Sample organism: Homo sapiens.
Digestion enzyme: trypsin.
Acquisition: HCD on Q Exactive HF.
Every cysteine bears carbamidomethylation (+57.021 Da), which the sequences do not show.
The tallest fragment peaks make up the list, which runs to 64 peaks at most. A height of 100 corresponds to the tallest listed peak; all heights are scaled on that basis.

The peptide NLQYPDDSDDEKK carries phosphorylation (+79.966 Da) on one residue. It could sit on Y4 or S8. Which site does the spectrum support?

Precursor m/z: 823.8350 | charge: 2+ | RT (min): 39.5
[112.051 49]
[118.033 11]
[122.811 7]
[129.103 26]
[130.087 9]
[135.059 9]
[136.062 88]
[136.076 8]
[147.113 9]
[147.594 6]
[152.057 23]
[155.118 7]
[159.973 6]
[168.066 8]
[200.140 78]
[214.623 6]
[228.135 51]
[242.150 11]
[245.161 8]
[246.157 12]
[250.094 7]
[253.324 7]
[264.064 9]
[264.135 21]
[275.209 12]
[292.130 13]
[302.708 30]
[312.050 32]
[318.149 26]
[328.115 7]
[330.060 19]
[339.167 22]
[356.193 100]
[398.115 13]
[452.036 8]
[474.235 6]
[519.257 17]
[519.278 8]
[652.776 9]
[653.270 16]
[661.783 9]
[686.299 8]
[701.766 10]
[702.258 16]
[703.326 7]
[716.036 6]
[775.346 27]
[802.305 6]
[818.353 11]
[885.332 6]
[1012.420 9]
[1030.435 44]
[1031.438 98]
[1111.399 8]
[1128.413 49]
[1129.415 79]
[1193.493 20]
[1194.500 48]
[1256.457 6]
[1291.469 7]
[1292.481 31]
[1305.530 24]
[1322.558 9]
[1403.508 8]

Placement on S8 fits b_4 at 519.257 and y_9 at 1128.413; placement on Y4 does not. S8 bears the modification, and the peptide is NLQYPDDS[Phospho]DDEKK.

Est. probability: 0.99
Matched peaks: 147.113 y_1, 275.209 y_2, 519.278 y_4, 1128.413 y_9, 1291.469 y_10, 228.135 b_2, 356.193 b_3, 519.257 b_4, 129.103 y_1-H2O, 130.087 y_1-NH3, 703.326 y_6-H3PO4, 818.353 y_7-H3PO4, 1030.435 y_9-H3PO4, 1193.493 y_10-H3PO4, 339.167 b_3-NH3, 200.140 a_2, 328.115 int(PDD), 136.076 immonium Y